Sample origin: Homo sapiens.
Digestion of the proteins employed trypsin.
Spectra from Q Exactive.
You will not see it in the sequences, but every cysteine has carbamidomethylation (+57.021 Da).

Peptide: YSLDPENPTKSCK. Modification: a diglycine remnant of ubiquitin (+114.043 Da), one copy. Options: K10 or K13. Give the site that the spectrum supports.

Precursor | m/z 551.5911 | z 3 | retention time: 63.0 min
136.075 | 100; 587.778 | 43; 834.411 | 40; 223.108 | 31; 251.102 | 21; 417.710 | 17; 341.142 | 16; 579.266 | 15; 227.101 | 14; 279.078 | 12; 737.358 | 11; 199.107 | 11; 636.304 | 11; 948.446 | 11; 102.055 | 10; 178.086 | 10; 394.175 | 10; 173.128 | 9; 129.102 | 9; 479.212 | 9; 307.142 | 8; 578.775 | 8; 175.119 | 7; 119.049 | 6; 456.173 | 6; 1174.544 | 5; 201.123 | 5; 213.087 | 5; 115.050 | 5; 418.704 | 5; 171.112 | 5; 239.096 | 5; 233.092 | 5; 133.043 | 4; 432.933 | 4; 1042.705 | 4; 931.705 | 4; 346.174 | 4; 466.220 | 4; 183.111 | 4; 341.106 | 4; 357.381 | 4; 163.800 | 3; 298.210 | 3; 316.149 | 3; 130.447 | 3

K10 carries the modification: YSLDPENPTK[GG]SCK. Localization to K10 is in line with y2 at 307.142 and y3 at 394.175; localization to K13 is not.

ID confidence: 99%
Assigned peaks:
* 307.142 = y2
* 394.175 = y3
* 636.304 = y4
* 737.358 = y5
* 834.411 = y6
* 417.710 = y6(2+)
* 948.446 = y7
* 1174.544 = y9
* 587.778 = y9(2+)
* 251.102 = b2
* 479.212 = b4
* 129.102 = y1-H2O
* 466.220 = y7-NH3(2+)
* 578.775 = y9-H2O(2+)
* 579.266 = y9-NH3(2+)
* 233.092 = b2-H2O
* 346.174 = b3-H2O
* 223.108 = a2
* 171.112 = int PT-CO
* 173.128 = int SL-CO
* 183.111 = int SL-H2O
* 199.107 = int PT
* 201.123 = int SL
* 213.087 = int DP
* 227.101 = int PE
* 316.149 = int SLD
* 341.142 = int PEN
* 456.173 = int DPEN
* 102.055 = imm. E
* 133.043 = imm. C(cam)
* 136.075 = imm. Y